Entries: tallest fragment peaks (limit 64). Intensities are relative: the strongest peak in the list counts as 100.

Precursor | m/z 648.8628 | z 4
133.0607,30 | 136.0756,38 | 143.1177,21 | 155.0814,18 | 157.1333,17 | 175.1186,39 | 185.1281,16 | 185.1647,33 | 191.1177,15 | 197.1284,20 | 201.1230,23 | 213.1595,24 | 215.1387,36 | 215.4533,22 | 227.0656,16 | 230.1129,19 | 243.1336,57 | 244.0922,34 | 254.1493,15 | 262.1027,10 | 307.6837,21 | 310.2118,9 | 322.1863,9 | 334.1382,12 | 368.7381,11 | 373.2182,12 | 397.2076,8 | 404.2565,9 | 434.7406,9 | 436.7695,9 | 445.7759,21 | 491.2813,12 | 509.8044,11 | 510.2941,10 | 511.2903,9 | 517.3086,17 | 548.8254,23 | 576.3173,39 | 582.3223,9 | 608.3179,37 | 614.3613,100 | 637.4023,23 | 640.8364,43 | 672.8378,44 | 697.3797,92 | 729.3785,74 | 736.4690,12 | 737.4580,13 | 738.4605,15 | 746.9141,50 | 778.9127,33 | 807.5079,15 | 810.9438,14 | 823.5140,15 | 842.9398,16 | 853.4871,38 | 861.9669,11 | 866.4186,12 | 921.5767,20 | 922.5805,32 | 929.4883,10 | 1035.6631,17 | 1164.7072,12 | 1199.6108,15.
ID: QAKPVIVATQVLESM(ox)IQNPRPTR
Confidence in the match: near certain, 99%
Mods: oxidation on M15
Molecular formula: C112H194N34O34S
Monoisotopic mass: 2591.4217 Da
Precursor mass error: +0.1 ppm
Explained intensity: 43%
Bond coverage: 12 of 22
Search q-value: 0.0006
Order not fixed by the main ion series: Q1-I6, S14-M15, Q17-R20, P21-T22
Interpreted peaks: 175.1186 y1 | 254.1493 b5-NH3²⁺ | 310.2118 PVI internal | 368.7381 b7²⁺ | 373.2182 y3 | 404.2565 b8²⁺ | 434.7406 y7²⁺ | 445.7759 b9-H2O²⁺ | 491.2813 y8²⁺ | 509.8044 b10-H2O²⁺ | 510.2941 b10-NH3²⁺ | 576.3173 y10-CH4SO²⁺ | 608.3179 y10²⁺ | 637.4023 b6 | 640.8364 y11-CH4SO²⁺ | 672.8378 y11²⁺ | 697.3797 y12-CH4SO²⁺ | 729.3785 y12²⁺ | 736.4690 b7 | 746.9141 y13-CH4SO²⁺ | 778.9127 y13²⁺ | 807.5079 b8 | 810.9438 y14-CH4SO²⁺ | 842.9398 y14²⁺

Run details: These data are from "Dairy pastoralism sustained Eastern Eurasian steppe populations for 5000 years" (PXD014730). Sample details: organism: Homo sapiens (ancient); material: dental calculus; extract: demineralized, SP3 protein extraction. The digest was prepared with trypsin. Run on Q Exactive.